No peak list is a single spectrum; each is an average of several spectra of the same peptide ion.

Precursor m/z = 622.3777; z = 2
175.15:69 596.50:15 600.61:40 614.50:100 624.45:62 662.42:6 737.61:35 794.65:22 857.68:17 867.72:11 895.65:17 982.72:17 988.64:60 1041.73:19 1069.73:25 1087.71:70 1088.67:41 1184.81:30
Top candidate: RVVGVLLGTSSR
Certainty: 0.99
Modified residues: none
Elemental formula: C53H98N18O16
Cleavages seen: 8 of 11
Assignments:
175.15,y1
596.50,a6
624.45,b6
737.61,b7
794.65,b8
867.72,a9
895.65,b9
982.72,b10
988.64,y10
1041.73,a11
1069.73,b11
1087.71,y11
1088.67,y11 iso1

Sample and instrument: The sample is from Zea mays. Ions fragmented via HCD. Low-resolution MS/MS; allow 0.5 m/z on fragment masses.